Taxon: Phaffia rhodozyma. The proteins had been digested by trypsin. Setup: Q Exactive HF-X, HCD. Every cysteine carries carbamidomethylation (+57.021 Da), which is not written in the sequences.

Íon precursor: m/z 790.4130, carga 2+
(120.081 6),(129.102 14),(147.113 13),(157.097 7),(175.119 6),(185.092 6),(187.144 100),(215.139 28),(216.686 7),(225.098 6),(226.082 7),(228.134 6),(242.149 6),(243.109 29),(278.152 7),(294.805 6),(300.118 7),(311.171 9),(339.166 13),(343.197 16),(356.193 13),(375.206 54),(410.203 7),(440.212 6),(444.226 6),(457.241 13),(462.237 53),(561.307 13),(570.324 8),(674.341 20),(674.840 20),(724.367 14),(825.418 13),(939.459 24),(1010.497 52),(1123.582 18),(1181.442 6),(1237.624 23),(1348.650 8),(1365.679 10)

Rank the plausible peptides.
TIQNLANTYVSPMK
Confidence in the match: 0.99

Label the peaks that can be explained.
a2 187.144; y3 375.206; y4 462.237; y9 1010.497; int. QN 243.109; b2 215.139; y8 939.459; y11 1237.624; y12-H2O++ M+1 674.840; y12-H2O++ 674.341; y10 1123.582; b3 343.197; y6 724.367; y1-H2O 129.102; b4 457.241; y7 825.418; y5 561.307; int. IQN 356.193; y1 147.113; y12 1365.679; b5 570.324; y12-NH3 1348.650; int. SP-CO 157.097; y2 278.152; int. NL 228.134; y4-H2O 444.226; int. SP 185.092; b4-NH3 440.212; int. IQ 242.149

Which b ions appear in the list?
b2, b3, b4 and b5.

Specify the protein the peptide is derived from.
HMG box-containing protein (A0A0F7SJB8), residues 10 to 23.

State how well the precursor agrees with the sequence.
The calculated m/z is 790.4111, so the error is +2.4 ppm.

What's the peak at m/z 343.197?
The peak at m/z 343.197 belongs to b3, i.e. the first 3 residues (TIQ), charge 1+.